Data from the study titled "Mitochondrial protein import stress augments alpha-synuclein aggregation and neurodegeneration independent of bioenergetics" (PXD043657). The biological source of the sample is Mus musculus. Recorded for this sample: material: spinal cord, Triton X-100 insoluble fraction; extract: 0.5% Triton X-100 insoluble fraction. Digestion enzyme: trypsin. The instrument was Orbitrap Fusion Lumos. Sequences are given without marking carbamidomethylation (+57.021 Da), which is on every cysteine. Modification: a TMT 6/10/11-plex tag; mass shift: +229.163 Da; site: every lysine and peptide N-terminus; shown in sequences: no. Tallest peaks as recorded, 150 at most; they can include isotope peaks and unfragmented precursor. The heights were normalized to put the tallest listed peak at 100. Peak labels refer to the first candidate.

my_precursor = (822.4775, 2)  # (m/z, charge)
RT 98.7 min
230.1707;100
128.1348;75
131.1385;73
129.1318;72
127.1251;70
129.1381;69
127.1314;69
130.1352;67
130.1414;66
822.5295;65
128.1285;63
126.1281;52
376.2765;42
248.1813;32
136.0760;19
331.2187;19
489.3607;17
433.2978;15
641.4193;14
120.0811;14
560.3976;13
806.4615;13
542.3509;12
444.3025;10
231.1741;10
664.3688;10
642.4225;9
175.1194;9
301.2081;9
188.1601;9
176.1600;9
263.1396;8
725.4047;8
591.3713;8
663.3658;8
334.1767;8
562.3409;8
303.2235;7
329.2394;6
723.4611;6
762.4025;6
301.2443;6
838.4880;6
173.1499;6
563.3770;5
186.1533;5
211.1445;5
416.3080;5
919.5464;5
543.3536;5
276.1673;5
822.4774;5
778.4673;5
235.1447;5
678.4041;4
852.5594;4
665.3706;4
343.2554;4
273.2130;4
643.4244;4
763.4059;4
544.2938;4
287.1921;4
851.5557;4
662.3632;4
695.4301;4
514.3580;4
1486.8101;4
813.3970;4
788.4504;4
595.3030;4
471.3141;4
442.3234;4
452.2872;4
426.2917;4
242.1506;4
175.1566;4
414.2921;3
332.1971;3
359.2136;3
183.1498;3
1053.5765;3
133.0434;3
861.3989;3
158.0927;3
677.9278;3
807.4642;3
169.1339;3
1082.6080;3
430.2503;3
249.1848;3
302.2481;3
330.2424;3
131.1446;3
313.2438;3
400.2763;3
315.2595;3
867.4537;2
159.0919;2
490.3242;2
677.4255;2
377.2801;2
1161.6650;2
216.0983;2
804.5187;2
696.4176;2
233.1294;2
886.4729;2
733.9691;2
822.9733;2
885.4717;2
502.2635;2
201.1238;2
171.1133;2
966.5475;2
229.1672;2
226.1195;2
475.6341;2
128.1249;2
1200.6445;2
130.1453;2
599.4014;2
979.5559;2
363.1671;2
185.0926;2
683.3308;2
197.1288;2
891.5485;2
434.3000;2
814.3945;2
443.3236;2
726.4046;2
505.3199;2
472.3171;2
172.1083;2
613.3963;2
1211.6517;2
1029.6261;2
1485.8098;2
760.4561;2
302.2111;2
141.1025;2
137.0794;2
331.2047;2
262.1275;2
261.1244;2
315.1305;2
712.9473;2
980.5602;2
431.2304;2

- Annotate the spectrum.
  230.17 intact tag, 128.13 tag reporter, 131.14 tag reporter, 129.13 tag reporter, 127.13 tag reporter, 129.14 tag reporter, 127.13 tag reporter, 130.14 tag reporter, 130.14 tag reporter, 128.13 tag reporter, 126.13 tag reporter, 376.28 y(1), 136.08 immonium Y, 331.22 b(1), 433.30 y(2), 120.08 immonium F, 806.46 b(5), 444.30 b(2), 231.17 intact tag M+1, 725.40 y(4), 591.37 b(3), 562.34 y(3), 303.22 a(1), 838.49 y(5), 563.38 a(3), 416.31 a(2), 919.55 b(6), 822.48 precursor++, 778.47 a(5), 678.40 b(4), 788.45 b(5)-H2O, 426.29 b(2)-H2O, 1053.58 y(7), 807.46 b(5) M+1, 1082.61 b(7), 131.14 tag reporter, 377.28 y(1) M+1, 822.97 precursor++ M+1, 966.55 y(6), 128.12 tag reporter, 1200.64 y(8), 130.15 tag reporter, 363.17 int FSQ, 891.55 a(6), 434.30 y(2) M+1, 726.40 y(4) M+1, 1211.65 b(8), 137.08 immonium Y M+1

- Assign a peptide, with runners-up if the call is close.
  TLFSQLYEGK (near certain)
Probably mixed in: EANMEGIVTIM(+15.99)GLKPETR, 3+, precursor 821.79. Ions: 175.12 y(1), 276.17 y(2), 430.25 b(2), 502.26 y(4), 544.29 b(3), 861.40 b(6), 1029.63 y(7)